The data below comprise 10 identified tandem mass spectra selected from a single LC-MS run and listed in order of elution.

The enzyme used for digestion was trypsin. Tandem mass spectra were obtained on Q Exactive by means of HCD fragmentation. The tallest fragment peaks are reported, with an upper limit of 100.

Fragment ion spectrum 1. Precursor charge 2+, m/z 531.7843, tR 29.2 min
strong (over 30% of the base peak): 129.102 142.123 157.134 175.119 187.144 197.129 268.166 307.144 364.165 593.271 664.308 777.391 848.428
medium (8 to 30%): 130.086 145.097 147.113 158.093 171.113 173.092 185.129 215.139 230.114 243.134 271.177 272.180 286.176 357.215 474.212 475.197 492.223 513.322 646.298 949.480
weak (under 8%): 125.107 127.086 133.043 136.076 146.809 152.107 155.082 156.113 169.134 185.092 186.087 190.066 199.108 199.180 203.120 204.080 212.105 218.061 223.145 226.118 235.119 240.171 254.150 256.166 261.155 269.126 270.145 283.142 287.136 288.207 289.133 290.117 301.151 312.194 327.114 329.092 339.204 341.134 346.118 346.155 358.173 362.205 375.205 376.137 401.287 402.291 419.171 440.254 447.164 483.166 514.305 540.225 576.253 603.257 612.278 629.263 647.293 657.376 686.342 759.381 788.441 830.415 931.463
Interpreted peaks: [(197.129, "b2-H2O"), (664.308, "y6"), (268.166, "b3-H2O"), (364.165, "y3"), (187.144, "a2"), (593.271, "y5"), (129.102, "y1-H2O"), (848.428, "y8"), (777.391, "y7"), (157.134, "AI-CO internal"), (307.144, "y2"), (215.139, "b2"), (475.197, "y4-NH3"), (185.129, "AI internal"), (147.113, "y1"), (173.092, "TA internal"), (949.480, "y9"), (145.097, "TA-CO internal"), (286.176, "b3"), (492.223, "y4"), (130.086, "y1-NH3"), (474.212, "y4-H2O"), (646.298, "y6-H2O"), (357.215, "TAIA internal"), (230.114, "TQ internal"), (158.093, "QG-CO internal"), (358.173, "ATQG internal"), (155.082, "TA-H2O internal"), (256.166, "AIA internal"), (346.118, "QGC(+57.02) internal"), (759.381, "y7-H2O"), (287.136, "TQG internal"), (447.164, "TQGC(+57.02) internal"), (186.087, "QG internal"), (289.133, "y2-H2O"), (830.415, "y8-H2O"), (283.142, "ATQ-H2O internal"), (931.463, "y9-H2O"), (269.126, "TQG-H2O internal"), (212.105, "TQ-H2O internal"), (301.151, "ATQ internal"), (133.043, "Imm-C(cam)"), (218.061, "GC(+57.02) internal"), (346.155, "y3-H2O"), (190.066, "GC(+57.02)-CO internal"), (290.117, "y2-NH3")]
Best match: ITAIATQGC(+57.02)K
Confidence: high
Chemical formula: C44H79N13O15S; Calculated monoisotopic mass: 1061.5539 Da; Explained intensity: 78%; Bond coverage: 9 of 9; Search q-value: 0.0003; Order not shown by the fragments: none

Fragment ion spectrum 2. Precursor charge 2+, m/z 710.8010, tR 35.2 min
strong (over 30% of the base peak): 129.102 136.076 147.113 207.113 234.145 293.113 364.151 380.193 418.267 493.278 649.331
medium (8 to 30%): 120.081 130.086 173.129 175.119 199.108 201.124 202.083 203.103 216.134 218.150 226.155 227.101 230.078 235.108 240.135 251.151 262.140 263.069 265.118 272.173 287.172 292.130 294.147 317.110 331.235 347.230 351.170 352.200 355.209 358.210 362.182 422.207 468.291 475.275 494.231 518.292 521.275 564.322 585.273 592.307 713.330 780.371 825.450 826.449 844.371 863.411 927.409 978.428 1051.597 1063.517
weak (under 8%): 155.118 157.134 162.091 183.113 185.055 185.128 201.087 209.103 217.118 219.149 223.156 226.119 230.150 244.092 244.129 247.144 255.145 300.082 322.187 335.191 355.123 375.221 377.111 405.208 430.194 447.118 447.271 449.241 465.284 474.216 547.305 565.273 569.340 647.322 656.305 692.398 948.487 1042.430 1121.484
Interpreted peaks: [(129.102, "y1-H2O"), (147.113, "y1"), (649.331, "y7-CH4SO"), (136.076, "Imm-Y"), (130.086, "y1-NH3"), (358.210, "y4-CH4SO"), (351.170, "y3"), (780.371, "y8-CH4SO"), (713.330, "y7"), (287.172, "a3"), (201.124, "b2"), (521.275, "y5-CH4SO"), (173.129, "a2"), (422.207, "y4"), (585.273, "y5"), (844.371, "y8"), (294.147, "y2"), (592.307, "y6-CH4SO"), (927.409, "y9-CH4SO"), (230.150, "y2-CH4SO"), (430.194, "b4"), (1042.430, "y10-CH4SO"), (656.305, "y6"), (183.113, "b2-H2O")]
Best match: LSNDM(+15.99)MGAYAGM(+15.99)K
Confidence: fairly high
Chemical formula: C57H93N15O21S3; Calculated monoisotopic mass: 1419.5833 Da; Explained intensity: 33%; Bond coverage: 10 of 12; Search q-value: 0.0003; Order not shown by the fragments: L1-S2, N3-D4

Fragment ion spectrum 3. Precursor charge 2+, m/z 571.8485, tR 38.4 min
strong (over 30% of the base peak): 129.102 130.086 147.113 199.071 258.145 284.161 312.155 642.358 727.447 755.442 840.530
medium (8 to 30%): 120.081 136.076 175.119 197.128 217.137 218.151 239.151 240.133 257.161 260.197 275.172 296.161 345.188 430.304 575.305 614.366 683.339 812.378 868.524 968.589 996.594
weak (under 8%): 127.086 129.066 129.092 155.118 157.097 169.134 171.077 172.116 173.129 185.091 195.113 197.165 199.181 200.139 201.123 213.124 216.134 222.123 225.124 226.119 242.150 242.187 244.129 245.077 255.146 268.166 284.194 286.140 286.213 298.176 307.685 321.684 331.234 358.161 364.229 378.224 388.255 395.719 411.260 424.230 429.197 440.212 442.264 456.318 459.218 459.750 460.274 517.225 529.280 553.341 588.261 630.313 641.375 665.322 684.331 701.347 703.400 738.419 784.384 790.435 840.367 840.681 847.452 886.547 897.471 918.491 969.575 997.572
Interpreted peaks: [(129.102, "y1-H2O"), (755.442, "b7"), (147.113, "y1"), (130.086, "y1-NH3"), (840.530, "a8"), (642.358, "b6"), (727.447, "a7"), (258.145, "y2-NH3"), (868.524, "b8"), (257.161, "y2-H2O"), (345.188, "b3"), (614.366, "a6"), (275.172, "y2"), (171.077, "b2-H2O"), (424.230, "b4-H2O"), (378.224, "b7++"), (411.260, "PSLL internal"), (321.684, "b6++"), (298.176, "PSL internal"), (388.255, "y3"), (738.419, "b7-NH3")]
Best match: STRPSLLIQK
Confidence: high
Chemical formula: C50H91N15O15; Calculated monoisotopic mass: 1141.6819 Da; Explained intensity: 52%; Bond coverage: 5 of 9; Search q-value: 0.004; Order not shown by the fragments: S1-R3, P4-L6

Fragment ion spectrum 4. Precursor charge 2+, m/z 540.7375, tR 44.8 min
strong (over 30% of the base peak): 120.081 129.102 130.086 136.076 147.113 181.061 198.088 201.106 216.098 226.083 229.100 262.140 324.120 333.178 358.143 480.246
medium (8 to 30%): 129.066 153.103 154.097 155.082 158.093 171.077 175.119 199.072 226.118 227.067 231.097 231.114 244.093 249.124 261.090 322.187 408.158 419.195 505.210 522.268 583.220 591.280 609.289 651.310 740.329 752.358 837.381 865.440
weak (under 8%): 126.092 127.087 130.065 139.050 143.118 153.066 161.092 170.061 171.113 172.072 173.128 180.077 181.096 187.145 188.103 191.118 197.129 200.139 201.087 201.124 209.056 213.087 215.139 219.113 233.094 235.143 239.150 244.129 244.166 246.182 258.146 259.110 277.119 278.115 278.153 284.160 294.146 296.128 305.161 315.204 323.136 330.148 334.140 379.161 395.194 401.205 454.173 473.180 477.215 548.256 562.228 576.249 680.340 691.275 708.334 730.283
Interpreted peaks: [(129.102, "y1-H2O"), (147.113, "y1"), (216.098, "a2"), (358.143, "PME internal"), (130.086, "y1-NH3"), (120.081, "Imm-F"), (262.140, "y2"), (226.083, "b2-H2O"), (480.246, "y4"), (324.120, "b3-NH3"), (333.178, "y3"), (740.329, "y6"), (609.289, "y5"), (837.381, "y7"), (227.067, "b2-NH3"), (244.093, "b2"), (591.280, "y5-H2O"), (419.195, "y7++"), (505.210, "PMEF internal"), (583.220, "b5-H2O"), (408.158, "MEF internal"), (691.275, "PMEFAD internal"), (244.129, "y2-H2O"), (334.140, "FAD internal"), (730.283, "b6-H2O"), (323.136, "b3-H2O"), (576.249, "PMEFA internal"), (454.173, "b4-H2O")]
Best match: QDPMEFADK
Confidence: high
Chemical formula: C46H69N11O17S; Calculated monoisotopic mass: 1079.4594 Da; Explained intensity: 49%; Bond coverage: 7 of 8; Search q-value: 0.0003; Order not shown by the fragments: Q1-D2
Likely also present: TNLTEAEFR/2 at m/z 540.77, with y1 175.119, y2 322.187, y4 522.268, y5 651.310, y6 752.358, y7 865.440

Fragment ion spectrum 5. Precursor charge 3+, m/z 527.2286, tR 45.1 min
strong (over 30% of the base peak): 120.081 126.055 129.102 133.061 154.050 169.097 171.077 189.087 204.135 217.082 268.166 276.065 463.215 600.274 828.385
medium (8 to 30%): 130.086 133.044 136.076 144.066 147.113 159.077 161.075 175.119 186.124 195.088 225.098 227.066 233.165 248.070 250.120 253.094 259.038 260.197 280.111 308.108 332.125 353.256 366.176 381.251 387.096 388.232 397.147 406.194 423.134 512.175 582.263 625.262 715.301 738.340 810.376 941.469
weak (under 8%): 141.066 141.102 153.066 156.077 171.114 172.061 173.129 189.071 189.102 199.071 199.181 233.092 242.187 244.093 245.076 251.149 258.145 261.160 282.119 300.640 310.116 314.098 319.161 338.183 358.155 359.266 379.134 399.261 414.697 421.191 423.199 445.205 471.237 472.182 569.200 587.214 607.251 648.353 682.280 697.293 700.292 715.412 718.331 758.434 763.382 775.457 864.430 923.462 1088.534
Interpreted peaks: [(189.087, "a2"), (120.081, "Imm-F"), (129.102, "y1-H2O"), (217.082, "b2"), (204.135, "y2"), (463.215, "y5"), (600.274, "y6"), (828.385, "y8"), (715.301, "y7"), (147.113, "y1"), (397.147, "DHGS internal"), (130.086, "y1-NH3"), (423.134, "DC(+57.02)F internal"), (133.044, "Imm-C(cam)"), (941.469, "y9"), (195.088, "y4-NH3++"), (186.124, "y2-H2O"), (406.194, "y4"), (810.376, "y8-H2O"), (366.176, "LDH internal"), (582.263, "y6-H2O"), (1088.534, "y10"), (445.205, "y5-H2O"), (319.161, "y3"), (414.697, "y8++"), (199.071, "b2-H2O"), (923.462, "y9-H2O"), (300.640, "y6++"), (310.116, "DHG internal"), (423.199, "LDHG internal"), (697.293, "y7-H2O"), (471.237, "y9++"), (421.191, "C(+57.02)FI internal"), (358.155, "y7++"), (282.119, "HGS internal"), (314.098, "b3-H2O")]
Best match: SEDC(+57.02)FILDHGSDGK
Confidence: high
Chemical formula: C65H98N18O26S; Calculated monoisotopic mass: 1578.6620 Da; Explained intensity: 49%; Bond coverage: 11 of 13; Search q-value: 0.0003; Order not shown by the fragments: S1-E2, D3-C4

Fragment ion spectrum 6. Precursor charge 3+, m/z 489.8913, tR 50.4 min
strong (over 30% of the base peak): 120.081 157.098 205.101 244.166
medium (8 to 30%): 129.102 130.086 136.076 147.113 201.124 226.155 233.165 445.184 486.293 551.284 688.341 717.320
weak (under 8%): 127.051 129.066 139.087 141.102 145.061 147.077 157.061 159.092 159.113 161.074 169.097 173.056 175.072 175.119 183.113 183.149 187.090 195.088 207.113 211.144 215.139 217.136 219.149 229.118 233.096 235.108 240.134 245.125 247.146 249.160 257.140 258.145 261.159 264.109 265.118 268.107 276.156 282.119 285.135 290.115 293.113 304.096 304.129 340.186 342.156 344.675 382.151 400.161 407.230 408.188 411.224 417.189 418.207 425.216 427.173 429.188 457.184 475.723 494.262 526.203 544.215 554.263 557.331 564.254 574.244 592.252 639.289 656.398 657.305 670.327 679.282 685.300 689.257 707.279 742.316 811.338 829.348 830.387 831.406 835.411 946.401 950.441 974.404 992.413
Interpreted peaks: [(120.081, "Imm-F"), (244.166, "y2"), (205.101, "a2"), (129.102, "y1-H2O"), (136.076, "Imm-Y"), (147.113, "y1"), (551.284, "y5"), (226.155, "y2-H2O"), (688.341, "y6"), (130.086, "y1-NH3"), (445.184, "HGSY internal"), (950.441, "y8"), (344.675, "y6++"), (282.119, "HGS internal"), (400.161, "DFH internal"), (304.096, "MGD internal"), (835.411, "y7"), (233.096, "b2"), (407.230, "y3"), (264.109, "HGS-H2O internal"), (457.184, "DFHG internal"), (429.188, "FHGS internal"), (974.404, "b9"), (418.207, "y7++"), (475.723, "y8++"), (342.156, "FHG internal"), (494.262, "y4"), (290.115, "b3"), (670.327, "y6-H2O")]
Best match: TMGDIDFHGSYPK
Confidence: high
Chemical formula: C65H94N16O21S; Calculated monoisotopic mass: 1466.6500 Da; Explained intensity: 49%; Bond coverage: 10 of 12; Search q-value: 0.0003; Order not shown by the fragments: T1-M2, D4-I5

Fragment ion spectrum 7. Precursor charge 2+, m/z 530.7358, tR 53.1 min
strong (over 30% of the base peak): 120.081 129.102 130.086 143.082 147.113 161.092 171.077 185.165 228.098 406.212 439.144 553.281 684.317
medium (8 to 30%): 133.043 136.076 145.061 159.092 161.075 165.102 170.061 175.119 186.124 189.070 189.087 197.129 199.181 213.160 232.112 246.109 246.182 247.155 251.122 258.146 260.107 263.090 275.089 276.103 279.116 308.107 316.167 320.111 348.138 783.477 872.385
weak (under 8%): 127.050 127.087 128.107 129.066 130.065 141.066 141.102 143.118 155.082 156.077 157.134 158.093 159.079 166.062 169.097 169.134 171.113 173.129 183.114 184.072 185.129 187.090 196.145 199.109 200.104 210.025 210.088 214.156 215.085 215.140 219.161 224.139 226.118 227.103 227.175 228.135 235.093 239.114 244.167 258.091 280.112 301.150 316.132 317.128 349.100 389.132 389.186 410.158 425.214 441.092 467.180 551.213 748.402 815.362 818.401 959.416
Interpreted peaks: [(161.092, "a2"), (129.102, "y1-H2O"), (406.212, "y3"), (147.113, "y1"), (553.281, "y4"), (228.098, "b3-H2O"), (120.081, "Imm-F"), (130.086, "y1-NH3"), (684.317, "y5"), (439.144, "MFC(+57.02) internal"), (171.077, "b2-H2O"), (308.107, "FC(+57.02) internal"), (246.182, "y2"), (189.087, "b2"), (246.109, "b3"), (133.043, "Imm-C(cam)"), (232.112, "C(+57.02)V-CO internal"), (320.111, "GMM internal"), (872.385, "y7"), (276.103, "SGM internal"), (251.122, "MF-CO internal"), (279.116, "MF internal"), (260.107, "C(+57.02)V internal"), (189.070, "GM internal"), (161.075, "GM-CO internal"), (145.061, "SG internal"), (263.090, "MM internal"), (389.186, "y3-NH3"), (815.362, "y6"), (959.416, "y8"), (127.050, "SG-H2O internal"), (235.093, "MM-CO internal"), (467.180, "GMMF internal"), (410.158, "MMF internal"), (258.091, "SGM-H2O internal"), (280.112, "FC(+57.02)-CO internal")]
Best match: TSGMMFC(+57.02)VK
Confidence: high
Chemical formula: C44H73N11O13S3; Calculated monoisotopic mass: 1059.4551 Da; Explained intensity: 65%; Bond coverage: 8 of 8; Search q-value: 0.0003; Order not shown by the fragments: none

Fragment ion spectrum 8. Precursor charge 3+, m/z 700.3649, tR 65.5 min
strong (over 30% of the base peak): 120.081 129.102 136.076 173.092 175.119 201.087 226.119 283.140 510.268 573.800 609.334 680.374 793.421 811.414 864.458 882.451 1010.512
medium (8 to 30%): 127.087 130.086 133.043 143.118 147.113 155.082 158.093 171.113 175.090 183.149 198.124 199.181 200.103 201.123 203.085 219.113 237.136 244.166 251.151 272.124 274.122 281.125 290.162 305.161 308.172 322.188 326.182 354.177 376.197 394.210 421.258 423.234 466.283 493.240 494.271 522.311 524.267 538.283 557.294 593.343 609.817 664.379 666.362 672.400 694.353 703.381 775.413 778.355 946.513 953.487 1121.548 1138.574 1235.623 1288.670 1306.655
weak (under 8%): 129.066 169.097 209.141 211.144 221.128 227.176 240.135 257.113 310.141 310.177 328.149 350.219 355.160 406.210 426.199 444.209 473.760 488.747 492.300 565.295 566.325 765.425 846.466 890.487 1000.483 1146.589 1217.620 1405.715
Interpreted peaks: [(680.374, "y6"), (609.334, "y5"), (811.414, "y7"), (173.092, "a2"), (201.087, "b2"), (864.458, "b9"), (510.268, "y4"), (882.451, "y8"), (1010.512, "y10"), (226.119, "PQ internal"), (175.119, "y1"), (793.421, "b8"), (120.081, "Imm-F"), (283.140, "PQG internal"), (573.800, "b12++"), (694.353, "b7"), (1235.623, "y12"), (423.234, "y3"), (203.085, "AM internal"), (322.188, "y2"), (305.161, "y2-NH3"), (175.090, "AM-CO internal"), (1306.655, "y13"), (237.136, "HV internal"), (354.177, "APQG internal"), (251.151, "LH internal"), (143.118, "VA-CO internal"), (272.124, "b3"), (158.093, "y1-NH3"), (953.487, "y9"), (308.172, "HVA internal"), (274.122, "AAM internal"), (171.113, "VA internal"), (421.258, "ALHV internal"), (198.124, "PQ-CO internal"), (200.103, "GAA internal"), (775.413, "b8-H2O"), (1138.574, "y11"), (1121.548, "y11-NH3"), (493.240, "y4-NH3"), (557.294, "b6"), (1288.670, "b14"), (666.362, "a7"), (355.160, "b4-H2O"), (129.066, "GA internal"), (1146.589, "b12"), (406.210, "y7++"), (765.425, "a8"), (426.199, "b5-H2O"), (1217.620, "b13"), (444.209, "b5"), (209.141, "HV-CO internal"), (350.219, "LHV internal"), (1405.715, "y14"), (169.097, "AP internal")]
Best match: AEATALHVAPQGAAMAVSTFR
Confidence: high
Chemical formula: C91H147N27O28S; Calculated monoisotopic mass: 2098.0630 Da; Explained intensity: 70%; Bond coverage: 18 of 20; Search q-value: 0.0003; Order not shown by the fragments: A1-E2, T4-A5

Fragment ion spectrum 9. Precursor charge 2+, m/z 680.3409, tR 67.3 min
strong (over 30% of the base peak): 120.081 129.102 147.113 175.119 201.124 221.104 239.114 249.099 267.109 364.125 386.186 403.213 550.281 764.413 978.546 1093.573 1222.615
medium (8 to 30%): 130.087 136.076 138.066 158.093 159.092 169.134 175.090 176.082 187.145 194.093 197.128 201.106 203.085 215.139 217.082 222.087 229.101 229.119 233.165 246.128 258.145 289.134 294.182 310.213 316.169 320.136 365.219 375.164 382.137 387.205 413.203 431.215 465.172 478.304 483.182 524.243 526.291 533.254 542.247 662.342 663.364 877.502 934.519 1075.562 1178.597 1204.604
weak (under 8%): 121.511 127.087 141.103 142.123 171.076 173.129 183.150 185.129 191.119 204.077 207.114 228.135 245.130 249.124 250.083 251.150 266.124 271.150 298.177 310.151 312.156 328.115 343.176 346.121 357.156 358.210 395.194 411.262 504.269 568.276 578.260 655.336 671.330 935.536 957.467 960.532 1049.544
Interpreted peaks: [(267.109, "b2"), (239.114, "a2"), (1093.573, "y9"), (1222.615, "y10"), (175.119, "y1"), (386.186, "y3-NH3"), (120.081, "Imm-F"), (978.546, "y8"), (764.413, "y6"), (249.099, "b2-H2O"), (403.213, "y3"), (364.125, "b3-H2O"), (550.281, "y4"), (877.502, "y7"), (663.364, "y5"), (382.137, "b3"), (533.254, "y4-NH3"), (215.139, "TL internal"), (229.101, "PM internal"), (465.172, "b4-H2O"), (1204.604, "y10-H2O"), (197.128, "TL-H2O internal"), (187.145, "TL-CO internal"), (483.182, "b4"), (217.082, "DT internal"), (431.215, "DTLT internal"), (289.134, "y2-NH3"), (201.106, "PM-CO internal"), (158.093, "y1-NH3"), (1075.562, "y9-H2O"), (245.130, "FP internal"), (671.330, "precursor-H2O++"), (960.532, "y8-H2O"), (578.260, "b5-H2O"), (957.467, "b8")]
Best match: HEDTLTLFPMR
Confidence: high
Chemical formula: C60H94N16O18S; Calculated monoisotopic mass: 1358.6653 Da; Explained intensity: 60%; Bond coverage: 9 of 10; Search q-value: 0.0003; Order not shown by the fragments: P9-M10

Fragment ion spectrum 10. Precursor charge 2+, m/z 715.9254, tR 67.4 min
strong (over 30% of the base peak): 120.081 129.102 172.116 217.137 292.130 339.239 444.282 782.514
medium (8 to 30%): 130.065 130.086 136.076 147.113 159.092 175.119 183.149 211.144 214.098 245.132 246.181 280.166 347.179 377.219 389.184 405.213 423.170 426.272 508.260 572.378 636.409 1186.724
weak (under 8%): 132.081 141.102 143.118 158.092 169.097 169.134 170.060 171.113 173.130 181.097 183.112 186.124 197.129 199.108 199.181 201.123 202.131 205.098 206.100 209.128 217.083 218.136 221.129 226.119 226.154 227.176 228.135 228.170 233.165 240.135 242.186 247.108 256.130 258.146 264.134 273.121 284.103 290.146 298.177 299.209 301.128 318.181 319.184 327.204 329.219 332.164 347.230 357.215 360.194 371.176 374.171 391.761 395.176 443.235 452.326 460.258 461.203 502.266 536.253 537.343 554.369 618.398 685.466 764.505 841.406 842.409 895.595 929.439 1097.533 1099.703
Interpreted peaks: [(217.137, "a2"), (444.282, "y4"), (129.102, "y1-H2O"), (782.514, "y7"), (120.081, "Imm-F"), (339.239, "PLK internal"), (292.130, "SGF internal"), (211.144, "IP internal"), (245.132, "b2"), (147.113, "y1"), (183.149, "IP-CO internal"), (426.272, "y4-H2O"), (572.378, "y5"), (636.409, "PLKPTV internal"), (130.086, "y1-NH3"), (405.213, "ISGF internal"), (246.181, "y2"), (1186.724, "y11"), (280.166, "PTV-H2O internal"), (508.260, "a5"), (389.184, "b4"), (201.123, "IS internal"), (895.595, "y8"), (181.097, "PT-H2O internal"), (298.177, "PTV internal"), (391.761, "y7++"), (536.253, "b5"), (332.164, "b3"), (199.108, "PT internal"), (242.186, "LK internal"), (171.113, "PT-CO internal"), (764.505, "y7-H2O"), (258.146, "ISG internal"), (371.176, "b4-H2O"), (327.204, "KPT internal"), (240.135, "ISG-H2O internal"), (537.343, "PLKPT internal"), (554.369, "y5-H2O"), (228.170, "y2-H2O"), (173.130, "IS-CO internal"), (347.230, "y3"), (452.326, "IPLK internal"), (226.154, "KP internal"), (685.466, "y6"), (318.181, "GFI internal"), (329.219, "y3-H2O"), (205.098, "GF internal"), (183.112, "IS-H2O internal")]
Best match: MISGFIPLKPTVK
Confidence: high
Chemical formula: C68H115N15O16S; Calculated monoisotopic mass: 1429.8367 Da; Explained intensity: 70%; Bond coverage: 11 of 12; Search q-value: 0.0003; Order not shown by the fragments: M1-I2